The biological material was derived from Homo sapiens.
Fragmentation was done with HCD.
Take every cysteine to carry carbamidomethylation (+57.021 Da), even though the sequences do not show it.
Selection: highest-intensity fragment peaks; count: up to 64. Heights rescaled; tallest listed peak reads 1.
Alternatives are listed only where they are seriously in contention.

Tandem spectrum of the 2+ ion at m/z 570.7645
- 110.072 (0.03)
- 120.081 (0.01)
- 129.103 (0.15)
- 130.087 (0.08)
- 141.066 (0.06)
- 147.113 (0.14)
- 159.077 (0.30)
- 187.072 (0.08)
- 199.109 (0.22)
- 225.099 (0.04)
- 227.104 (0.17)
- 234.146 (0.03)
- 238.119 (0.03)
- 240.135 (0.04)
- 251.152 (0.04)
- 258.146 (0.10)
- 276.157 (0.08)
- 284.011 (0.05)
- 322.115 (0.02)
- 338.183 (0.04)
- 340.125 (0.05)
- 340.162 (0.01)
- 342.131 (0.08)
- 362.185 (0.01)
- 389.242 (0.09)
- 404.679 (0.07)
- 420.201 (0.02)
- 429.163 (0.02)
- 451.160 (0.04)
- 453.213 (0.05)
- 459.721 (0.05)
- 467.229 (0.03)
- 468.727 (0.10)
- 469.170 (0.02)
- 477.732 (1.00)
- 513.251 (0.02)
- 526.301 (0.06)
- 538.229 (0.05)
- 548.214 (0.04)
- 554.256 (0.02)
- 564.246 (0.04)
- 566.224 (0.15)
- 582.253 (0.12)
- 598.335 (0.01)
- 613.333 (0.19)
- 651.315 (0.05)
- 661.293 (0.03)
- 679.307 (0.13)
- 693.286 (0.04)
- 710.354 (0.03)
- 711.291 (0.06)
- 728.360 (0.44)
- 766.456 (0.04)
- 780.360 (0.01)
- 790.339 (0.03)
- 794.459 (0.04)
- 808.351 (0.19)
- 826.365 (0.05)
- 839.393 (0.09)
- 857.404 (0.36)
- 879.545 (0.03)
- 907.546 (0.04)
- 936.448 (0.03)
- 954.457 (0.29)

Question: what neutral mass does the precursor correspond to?
Using (m/z − 1.00728) × 2, the mass is 1139.514 Da.

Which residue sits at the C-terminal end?
The residue is lysine (K).

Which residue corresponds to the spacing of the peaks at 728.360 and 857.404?
Subtraction gives 129.044, which matches the residue mass of glutamate (E) (129.043).

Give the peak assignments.
* 147.113 = y1 +K
* 276.157 = y2 +E
* 389.242 = y3 +L
* 526.301 = y4 +H
* 613.333 = y5 +S
* 728.360 = y6 +D
* 857.404 = y7 +E
* 954.457 = y8 +P
* 477.732 = y8(2+)
* 513.251 = y9(2+) +A
* 187.072 = b2 +DA
* 129.103 = y1-H2O
* 130.087 = y1-NH3
* 258.146 = y2-H2O
* 710.354 = y6-H2O
* 839.393 = y7-H2O
* 420.201 = y7-H2O(2+)
* 936.448 = y8-H2O
* 468.727 = y8-H2O(2+)
* 159.077 = a2
* 199.109 = internal-PE-CO
* 225.099 = internal-SH
* 227.104 = internal-PE
* 251.152 = internal-HL
* 322.115 = internal-DSH-H2O
* 338.183 = internal-SHL
* 340.125 = internal-DSH
* 342.131 = internal-PED
* 429.163 = internal-PEDS
* 453.213 = internal-DSHL
* 467.229 = internal-SHLE
* 469.170 = internal-EDSH
* 566.224 = internal-PEDSH
* 679.307 = internal-PEDSHL
* 110.072 = imm(H)

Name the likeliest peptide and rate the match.
DAPEDSHLEK, probability 99%

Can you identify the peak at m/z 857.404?
The ion at m/z 857.404 is y7, corresponding to the last 7 residues (EDSHLEK), charge 1+.